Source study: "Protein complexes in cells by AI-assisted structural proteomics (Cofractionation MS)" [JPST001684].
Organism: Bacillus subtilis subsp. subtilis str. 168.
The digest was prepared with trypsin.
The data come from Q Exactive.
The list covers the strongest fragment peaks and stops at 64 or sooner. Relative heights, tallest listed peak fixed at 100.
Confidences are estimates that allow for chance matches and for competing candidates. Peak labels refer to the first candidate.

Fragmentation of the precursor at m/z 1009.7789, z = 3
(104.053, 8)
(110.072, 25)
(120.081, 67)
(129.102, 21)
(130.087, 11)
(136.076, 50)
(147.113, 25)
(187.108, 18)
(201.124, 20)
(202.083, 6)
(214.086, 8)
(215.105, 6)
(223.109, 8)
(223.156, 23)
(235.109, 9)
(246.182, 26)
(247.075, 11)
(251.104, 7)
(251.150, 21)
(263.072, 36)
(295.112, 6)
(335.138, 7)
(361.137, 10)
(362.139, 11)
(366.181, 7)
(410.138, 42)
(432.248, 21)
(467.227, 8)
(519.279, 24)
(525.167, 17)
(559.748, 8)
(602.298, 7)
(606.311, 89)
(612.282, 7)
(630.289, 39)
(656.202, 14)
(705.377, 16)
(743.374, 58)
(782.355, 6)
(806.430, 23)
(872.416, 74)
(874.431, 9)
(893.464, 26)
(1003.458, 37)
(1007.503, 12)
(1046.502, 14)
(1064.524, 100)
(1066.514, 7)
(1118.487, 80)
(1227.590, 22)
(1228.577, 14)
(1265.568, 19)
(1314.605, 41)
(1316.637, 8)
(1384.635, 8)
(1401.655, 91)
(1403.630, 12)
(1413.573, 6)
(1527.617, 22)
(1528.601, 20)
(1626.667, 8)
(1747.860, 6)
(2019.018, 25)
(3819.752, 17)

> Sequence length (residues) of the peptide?
Residue count: 27.

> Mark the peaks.
147.113 is y(1) +K; 246.182 is y(2) +V; 432.248 is y(4) +GE; 519.279 is y(5) +S; 606.311 is y(6) +S; 705.377 is y(7) +V; 806.430 is y(8) +T; 893.464 is y(9) +S; 1007.503 is y(10) +N; 1064.524 is y(11) +G; 1227.590 is y(12) +Y; 1401.655 is y(14) +SS; 251.150 is b(2) +HI; 366.181 is b(3) +D; 467.227 is b(4) +T; 630.289 is b(5) +Y; 743.374 is b(6) +L; 872.416 is b(7) +E; 1003.458 is b(8) +M; 1118.487 is b(9) +D; 559.748 is b(9)²⁺; 1527.617 is b(12) +FM(+15.99)D; 129.102 is y(1)-H2O; 130.087 is y(1)-NH3; 1384.635 is y(14)-NH3; 612.282 is b(5)-H2O; 223.156 is a(2); 602.298 is a(5); 187.108 is int(VS); 201.124 is int(TV); 202.083 is int(NS); 215.105 is int(DV); 223.109 is int(SY-CO); 247.075 is int(MD); 251.104 is int(SY); 263.072 is int(M(+15.99)D); 295.112 is int(FM(+15.99)); 335.138 is int(YGN); 361.137 is int(SSGE); 362.139 is int(M(+15.99)DV); 410.138 is int(DFM(+15.99)); 525.167 is int(DFM(+15.99)D); 104.053 is imm. M; 110.072 is imm. H; 120.081 is imm. F; 136.076 is imm. Y

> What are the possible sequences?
{"HIDTYLEMDFM(+15.99)DVSSYGNSTVSSGEVK": 0.99}

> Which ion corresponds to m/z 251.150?
m/z 251.150 is b(2): the first 2 residues (HI), charge 1+.